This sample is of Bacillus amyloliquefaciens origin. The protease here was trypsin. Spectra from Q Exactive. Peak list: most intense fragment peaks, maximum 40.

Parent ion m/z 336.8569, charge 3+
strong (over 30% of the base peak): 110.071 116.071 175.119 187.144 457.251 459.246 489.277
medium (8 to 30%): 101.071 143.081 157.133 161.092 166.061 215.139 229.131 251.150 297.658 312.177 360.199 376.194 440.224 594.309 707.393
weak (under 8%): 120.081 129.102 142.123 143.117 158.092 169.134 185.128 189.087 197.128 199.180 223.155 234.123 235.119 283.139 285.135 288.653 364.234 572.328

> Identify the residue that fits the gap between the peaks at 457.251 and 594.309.
The interval measures 137.058 and matches histidine (H), residue mass 137.059.

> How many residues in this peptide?
The peptide is 9 residues long.

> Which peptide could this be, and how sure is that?
STILHPGQR
Estimated confidence: very strong

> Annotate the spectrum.
101.071 imm. Q | 110.071 imm. H | 158.092 y1-NH3 | 161.092 a2 | 175.119 y1 | 187.144 internal TI-CO | 189.087 b2 | 197.128 internal TI-H2O | 215.139 internal TI | 223.155 internal LH-CO | 229.131 y4++ | 235.119 internal HP | 251.150 internal LH | 283.139 internal PGQ | 297.658 y5++ | 360.199 y3 | 364.234 internal ILH | 440.224 y4-NH3 | 457.251 y4 | 594.309 y5 | 707.393 y6

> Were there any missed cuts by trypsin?
Count: 0.

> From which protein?
LysM peptidoglycan-binding domain-containing protein (PV946_00355, A0AAP4DGG5), residues 59 to 67; the same sequence is also encoded elsewhere (other genes: 1).

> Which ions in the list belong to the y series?
y1, y3, y4, y5 and y6.